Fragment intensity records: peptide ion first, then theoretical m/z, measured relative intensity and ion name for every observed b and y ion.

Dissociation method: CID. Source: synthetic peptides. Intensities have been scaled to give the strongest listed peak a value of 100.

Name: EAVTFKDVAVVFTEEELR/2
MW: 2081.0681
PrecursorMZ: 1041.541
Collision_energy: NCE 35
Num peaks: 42
401.203 3 b4
417.246 3 y3
530.787 8 b10^2
546.288 9 y4
548.271 5 b5
561.295 4 y9^2
580.322 1 b11^2
596.814 2 y10^2
653.856 2 b12^2
675.331 11 y5
676.366 6 b6
704.380 1 b13^2
767.909 11 y13^2
768.901 1 b14^2
776.378 25 y6
791.393 18 b7
833.422 1 b15^2
841.443 10 y14^2
890.462 29 b8
891.967 26 y15^2
897.943 4 b16^2
923.447 68 y7
941.501 14 y16^2
954.485 5 b17^2
961.499 18 b9
977.020 16 y17^2
1022.515 97 y8
1060.567 14 b10
1121.584 64 y9
1159.636 17 b11
1192.621 96 y10
1291.689 48 y11
1306.704 9 b12
1406.716 100 y12
1407.752 16 b13
1534.811 44 y13
1536.794 6 b14
1665.837 3 b15
1681.880 18 y14
1782.927 7 y15
1794.880 6 b16
1907.964 5 b17

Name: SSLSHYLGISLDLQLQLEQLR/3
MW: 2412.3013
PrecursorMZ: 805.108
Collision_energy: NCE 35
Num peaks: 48
288.203 21 y2
338.158 1 b6^2
375.187 2 b4
393.727 2 y6^2
416.262 49 y3
450.269 7 y7^2
479.753 2 b9^2
512.246 2 b5
514.298 8 y8^2
545.304 87 y4
570.840 8 y9^2
579.811 4 b11^2
628.354 5 y10^2
637.325 27 b12^2
658.388 67 y5
675.310 6 b6
684.896 8 y11^2
693.867 15 b13^2
728.412 22 y12^2
757.896 53 b14^2
784.954 10 y13^2
786.447 96 y6
788.394 23 b7
813.465 7 y14^2
814.438 11 b15^2
845.415 7 b8
870.007 27 y15^2
878.467 51 b16^2
899.531 57 y7
935.009 89 b17^2
951.538 10 y16^2
958.499 52 b9
999.531 88 b18^2
1020.068 5 y17^2
1027.589 30 y8
1045.531 11 b10
1063.584 81 y18^2
1120.102 100 b20^2
1140.674 11 y9
1158.615 6 b11
1163.642 9 y20^2
1255.700 6 y10
1273.642 15 b12
1368.785 2 y11
1386.726 6 b13
1455.817 1 y12
1514.785 5 b14
1627.869 2 b15

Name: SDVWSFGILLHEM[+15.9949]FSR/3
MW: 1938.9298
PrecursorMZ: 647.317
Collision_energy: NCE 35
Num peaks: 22
203.066 1 b2
302.135 7 b3
411.682 5 y6^2
468.224 3 y7^2
488.214 8 b4
524.766 9 y8^2
575.246 6 b5
581.308 6 y9^2
609.819 32 y10^2
628.327 26 b11^2
683.353 22 y11^2
685.297 1 y5
722.314 3 b6
726.869 66 y12^2
779.336 1 b7
819.909 100 y13^2
822.356 1 y6
839.900 2 b14^2
869.443 25 y14^2
892.420 2 b8
926.956 2 y15^2
1005.504 1 b9

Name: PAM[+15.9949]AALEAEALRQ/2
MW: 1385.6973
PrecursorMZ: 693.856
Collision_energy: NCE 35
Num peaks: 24
303.178 13 y2
316.133 10 b3
387.170 7 b4
416.262 9 y3
458.207 15 b5
487.299 18 y4
536.293 1 y10^2
571.291 13 b6
609.811 3 y11^2
616.341 14 y5
620.821 100 b12^2
645.330 2 y12^2
687.378 12 y6
700.333 3 b7
771.371 8 b8
816.421 37 y7
900.413 9 b9
929.505 35 y8
971.450 8 b10
1000.542 15 y9
1071.579 14 y10
1084.534 11 b11
1218.615 6 y11
1240.635 11 b12

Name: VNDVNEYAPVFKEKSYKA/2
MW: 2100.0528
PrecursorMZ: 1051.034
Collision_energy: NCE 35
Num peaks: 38
329.146 5 b3
381.213 3 y3
428.214 1 b4
468.245 7 y4
542.257 1 b5
596.340 9 y5
671.299 5 b6
688.846 1 b12^2
715.888 3 y12^2
725.383 10 y6
753.367 1 b13^2
780.409 4 y13^2
817.415 9 b14^2
834.363 7 b7
837.430 17 y14^2
853.478 16 y7
860.931 7 b15^2
886.965 50 y15^2
905.400 10 b8
942.462 20 b16^2
944.478 18 y16^2
1000.546 20 y8
1001.499 15 y17^2
1002.453 3 b9
1006.510 99 b17^2
1099.615 4 y9
1101.521 3 b10
1196.667 100 y10
1248.589 3 b11
1267.704 47 y11
1376.684 2 b12
1430.768 31 y12
1505.727 9 b13
1559.810 8 y13
1633.822 13 b14
1673.853 12 y14
1720.854 2 b15
1883.917 5 b16

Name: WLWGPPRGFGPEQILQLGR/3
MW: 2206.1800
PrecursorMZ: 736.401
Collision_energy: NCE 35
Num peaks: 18
300.171 6 b2
473.283 2 y4
486.250 4 b3
527.306 2 y9^2
543.271 6 b4
555.817 3 y10^2
586.367 5 y5
699.451 2 y6
754.875 2 b13^2
811.417 6 b14^2
827.510 1 y7
832.965 32 y15^2
861.476 49 y16^2
867.959 1 b15^2
931.989 2 b16^2
954.516 100 y17^2
956.552 2 y8
1011.058 4 y18^2

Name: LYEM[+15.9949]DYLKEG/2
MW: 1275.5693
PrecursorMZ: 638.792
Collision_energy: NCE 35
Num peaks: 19
205.082 5 y2
277.155 15 b2
333.177 39 y3
406.197 3 b3
446.261 14 y4
500.718 10 y8^2
536.755 11 b8^2
553.233 32 b4
582.250 34 y9^2
601.276 100 b9^2
609.324 17 y5
668.260 11 b5
724.351 9 y6
831.323 16 b6
871.387 16 y7
944.407 71 b7
1000.429 49 y8
1072.502 37 b8
1163.493 4 y9

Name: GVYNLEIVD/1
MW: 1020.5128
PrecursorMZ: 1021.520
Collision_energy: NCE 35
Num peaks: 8
475.240 1 y4
547.287 5 b5
588.324 2 y5
676.330 12 b6
702.367 1 y6
789.414 60 b7
865.430 3 y7
888.483 100 b8

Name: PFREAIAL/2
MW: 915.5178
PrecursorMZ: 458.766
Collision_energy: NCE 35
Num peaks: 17
132.102 5 y1
203.139 40 y2
245.128 2 b2
265.640 1 b4^2
301.158 12 b5^2
316.223 3 y3
336.706 12 y6^2
357.700 35 b6^2
387.260 1 y4
393.219 100 b7^2
401.230 16 b3
530.272 5 b4
601.309 23 b5
672.404 25 y6
714.393 91 b6
785.430 54 b7
819.472 4 y7

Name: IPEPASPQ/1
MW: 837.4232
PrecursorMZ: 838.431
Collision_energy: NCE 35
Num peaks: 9
244.129 19 y2
331.161 13 y3
340.187 6 b3
499.251 100 y5
508.277 15 b5
595.309 83 b6
628.294 6 y6
692.361 12 b7
725.346 19 y7

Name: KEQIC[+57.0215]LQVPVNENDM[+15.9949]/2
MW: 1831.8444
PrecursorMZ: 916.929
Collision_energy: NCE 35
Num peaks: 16
395.123 1 y3
499.287 2 b4
638.209 5 y5
659.318 2 b5
772.402 6 b6
776.893 4 b13^2
834.330 100 y7
900.461 11 b7
933.398 10 y8
999.529 96 b8
1061.457 6 y9
1174.541 2 y10
1195.650 7 b10
1309.693 2 b11
1334.572 3 y11
1438.736 2 b12

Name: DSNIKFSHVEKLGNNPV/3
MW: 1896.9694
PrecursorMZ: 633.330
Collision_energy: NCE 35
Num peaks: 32
215.139 24 y2
317.109 5 b3
329.182 2 y3
430.193 7 b4
443.225 3 y4
465.227 18 b8^2
485.272 3 y9^2
500.246 6 y5
514.762 11 b9^2
553.801 2 y10^2
579.283 18 b10^2
597.317 5 y11^2
613.330 5 y6
643.330 2 b11^2
670.852 9 y12^2
699.872 8 b12^2
705.357 2 b6
728.383 7 b13^2
734.899 14 y13^2
741.425 11 y7
785.405 15 b14^2
791.441 10 y14^2
792.389 5 b7
842.426 100 b15^2
848.462 9 y15^2
870.468 25 y8
890.952 2 b16^2
891.979 1 y16^2
929.448 8 b8
969.536 12 y9
1028.516 3 b9
1157.559 2 b10

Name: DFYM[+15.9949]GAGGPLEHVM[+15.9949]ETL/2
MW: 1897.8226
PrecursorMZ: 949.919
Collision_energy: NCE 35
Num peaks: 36
362.192 2 y3
426.166 7 b3
509.228 8 y4
542.771 1 y9^2
573.201 12 b4
599.792 3 y11^2
608.296 4 y5
630.223 6 b5
663.822 2 y13^2
695.808 4 b13^2
701.260 28 b6
737.339 25 y14^2
745.355 19 y6
758.281 14 b7
769.326 15 b14^2
815.303 16 b8
818.871 56 y15^2
833.847 56 b15^2
874.398 18 y7
884.371 100 b16^2
892.405 17 y16^2
912.356 6 b9
987.482 2 y8
1025.440 10 b10
1084.534 31 y9
1141.556 33 y10
1154.482 11 b11
1198.577 80 y11
1269.614 12 y12
1291.541 7 b12
1326.636 41 y13
1390.610 18 b13
1473.671 6 y14
1537.645 14 b14
1636.734 1 y15
1666.688 2 b15

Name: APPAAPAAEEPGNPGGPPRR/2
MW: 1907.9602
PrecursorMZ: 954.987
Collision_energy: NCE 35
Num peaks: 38
337.187 17 b4
408.224 22 b5
502.773 8 y10^2
505.277 5 b6
525.326 4 y4
567.294 4 y11^2
576.314 9 b7
582.347 3 y5
631.815 1 y12^2
639.369 2 y6
647.351 7 b8
667.334 5 y13^2
702.853 2 y14^2
736.421 21 y7
751.379 26 y15^2
776.394 20 b9
786.898 18 y16^2
822.416 13 y17^2
850.464 6 y8
867.932 4 b19^2
870.942 92 y18^2
905.436 46 b10
907.486 5 y9
919.469 18 y19^2
1004.538 100 y10
1059.510 3 b12
1133.581 30 y11
1173.553 10 b13
1262.624 5 y12
1327.628 7 b15
1333.661 4 y13
1384.649 2 b16
1404.698 1 y14
1501.751 18 y15
1572.788 3 y16
1643.825 11 y17
1734.856 13 b19
1740.878 4 y18